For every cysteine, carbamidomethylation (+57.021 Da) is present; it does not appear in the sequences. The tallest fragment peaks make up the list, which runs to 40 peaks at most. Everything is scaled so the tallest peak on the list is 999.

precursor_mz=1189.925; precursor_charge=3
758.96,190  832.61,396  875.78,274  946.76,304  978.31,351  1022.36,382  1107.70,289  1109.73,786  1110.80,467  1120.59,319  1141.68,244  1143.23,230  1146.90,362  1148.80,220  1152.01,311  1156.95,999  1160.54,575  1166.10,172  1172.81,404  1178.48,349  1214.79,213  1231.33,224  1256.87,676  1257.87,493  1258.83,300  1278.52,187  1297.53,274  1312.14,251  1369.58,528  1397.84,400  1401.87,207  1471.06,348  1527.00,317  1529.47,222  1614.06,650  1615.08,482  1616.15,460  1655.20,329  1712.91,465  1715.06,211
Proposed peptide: SGKPSYPDPWVDQVLWVSGNVFYADWNSLLK, highly likely
Mods: none; Matched intensity: 45%; Stretches of unproven order: S1-D8, P9-V11, D12-V17, G19-V21, D25-L29, L30-K31
Peak labels:
832.61,b8
875.78,y7
946.76,y8
978.31,b17^2
1109.73,y9
1110.80,y9 13C
1156.95,b21^2
1214.79,b11
1256.87,y10
1257.87,y10 13C
1527.00,y13
1614.06,y14
1615.08,y14 13C
1655.20,b29^2

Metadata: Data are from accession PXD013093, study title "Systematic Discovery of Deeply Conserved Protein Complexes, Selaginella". Taxonomy: Selaginella moellendorffii. Proteins were proteolysed with trypsin. Which instrument? Orbitrap Fusion Lumos. Fragment masses are of low resolution, good to about 0.5 m/z.